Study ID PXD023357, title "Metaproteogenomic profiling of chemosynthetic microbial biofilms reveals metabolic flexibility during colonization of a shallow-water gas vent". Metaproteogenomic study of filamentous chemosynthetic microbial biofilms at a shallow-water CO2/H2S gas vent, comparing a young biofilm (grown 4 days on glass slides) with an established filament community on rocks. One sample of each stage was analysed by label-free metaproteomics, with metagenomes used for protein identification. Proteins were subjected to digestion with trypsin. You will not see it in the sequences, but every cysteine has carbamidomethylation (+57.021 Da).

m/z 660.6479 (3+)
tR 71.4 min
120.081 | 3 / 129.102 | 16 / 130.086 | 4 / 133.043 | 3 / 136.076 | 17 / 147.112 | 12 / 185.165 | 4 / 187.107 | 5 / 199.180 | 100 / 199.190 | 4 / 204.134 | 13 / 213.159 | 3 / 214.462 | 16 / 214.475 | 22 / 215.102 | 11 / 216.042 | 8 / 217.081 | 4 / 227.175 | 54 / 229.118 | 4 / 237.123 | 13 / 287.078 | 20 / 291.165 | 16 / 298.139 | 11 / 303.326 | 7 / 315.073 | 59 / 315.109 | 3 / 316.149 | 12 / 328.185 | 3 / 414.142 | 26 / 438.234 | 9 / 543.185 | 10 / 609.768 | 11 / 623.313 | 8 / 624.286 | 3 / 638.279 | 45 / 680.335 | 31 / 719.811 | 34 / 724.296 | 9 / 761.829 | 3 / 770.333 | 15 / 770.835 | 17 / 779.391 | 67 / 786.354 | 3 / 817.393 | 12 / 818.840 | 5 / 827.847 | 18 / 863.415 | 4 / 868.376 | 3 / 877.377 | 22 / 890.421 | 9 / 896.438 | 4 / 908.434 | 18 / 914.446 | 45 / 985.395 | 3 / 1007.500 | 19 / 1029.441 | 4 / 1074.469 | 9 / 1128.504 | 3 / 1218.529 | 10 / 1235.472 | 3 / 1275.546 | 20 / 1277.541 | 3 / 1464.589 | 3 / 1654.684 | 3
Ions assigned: 147.11 -> y1 +K; 204.13 -> y2 +G; 291.17 -> y3 +S; 438.23 -> y4 +F; 623.31 -> y7 +GGA; 680.34 -> y8 +G; 817.39 -> y9 +H; 914.45 -> y10 +P; 1074.47 -> y11 +C; 1218.53 -> y13 +GS; 609.77 -> y13^2; 1275.55 -> y14 +G; 638.28 -> y14^2; 719.81 -> y15^2 +Y; 770.33 -> y16^2 +T; 1654.68 -> y17 +D; 827.85 -> y17^2; 877.38 -> y18^2 +V; 227.18 -> b2 +II; 129.10 -> y1-H2O; 130.09 -> y1-NH3; 187.11 -> y2-NH3; 896.44 -> y10-H2O; 818.84 -> y17-H2O^2; 868.38 -> y18-H2O^2; 199.18 -> a2; 185.17 -> internal IV-CO; 213.16 -> internal IV; 215.10 -> internal VD; 217.08 -> internal DT; 298.14 -> internal VDT-H2O; 316.15 -> internal VDT; 328.19 -> internal IVD; 120.08 -> F immonium; 133.04 -> C(cam) immonium; 136.08 -> Y immonium; 770.84 -> y16^2 M+1
Ranking:
1. IIVDTYGGSCPHGGGAFSGK 99%
PTMs: only the fixed ones; Elemental formula: C86H130N24O28S; Calculated mass: 1978.9207 Da; Precursor mass error: +0.6 ppm; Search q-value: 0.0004; Residues the ladder does not order: G8-S9, G14-A16